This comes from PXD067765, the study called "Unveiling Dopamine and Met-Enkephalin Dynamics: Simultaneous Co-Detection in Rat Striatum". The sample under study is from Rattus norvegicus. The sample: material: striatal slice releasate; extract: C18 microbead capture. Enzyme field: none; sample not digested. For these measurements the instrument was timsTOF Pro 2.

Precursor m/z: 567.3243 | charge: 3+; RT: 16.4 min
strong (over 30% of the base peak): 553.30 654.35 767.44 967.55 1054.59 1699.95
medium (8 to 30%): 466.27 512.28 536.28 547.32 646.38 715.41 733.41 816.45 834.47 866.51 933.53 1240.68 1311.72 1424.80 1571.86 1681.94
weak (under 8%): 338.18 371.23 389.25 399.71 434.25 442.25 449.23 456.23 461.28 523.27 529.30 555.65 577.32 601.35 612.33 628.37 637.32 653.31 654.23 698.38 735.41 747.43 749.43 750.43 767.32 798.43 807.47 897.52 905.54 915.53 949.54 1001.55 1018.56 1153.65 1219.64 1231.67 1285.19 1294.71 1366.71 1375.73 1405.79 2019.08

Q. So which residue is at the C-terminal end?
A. Residue: arginine (R).

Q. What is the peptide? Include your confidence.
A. KFLASVSTVLTSKYR
Estimated confidence: almost certain, 99%
Close rivals: none close

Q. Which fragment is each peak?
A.
  338.18 y_2 +YR
  466.27 y_3 +K
  553.30 y_4 +S
  654.35 y_5 +T
  767.44 y_6 +L
  866.51 y_7 +V
  967.55 y_8 +T
  1054.59 y_9 +S
  1153.65 y_10 +V
  577.32 y_10++
  1240.68 y_11 +S
  1311.72 y_12 +A
  1424.80 y_13 +L
  1571.86 y_14 +F
  389.25 b_3 +KFL
  547.32 b_5 +AS
  646.38 b_6 +V
  733.41 b_7 +S
  834.47 b_8 +T
  933.53 b_9 +V
  536.28 y_4-NH3
  637.32 y_5-NH3
  749.43 y_6-H2O
  750.43 y_6-NH3
  949.54 y_8-H2O
  612.33 y_11-NH3++
  1294.71 y_12-NH3
  371.23 b_3-H2O
  529.30 b_5-H2O
  628.37 b_6-H2O
  715.41 b_7-H2O
  816.45 b_8-H2O
  915.53 b_9-H2O
  905.54 a_9
  1699.95 precursor

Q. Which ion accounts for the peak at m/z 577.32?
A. At m/z 577.32 the ion is y_10++, which denotes the last 10 residues (VSTVLTSKYR), charge 2+.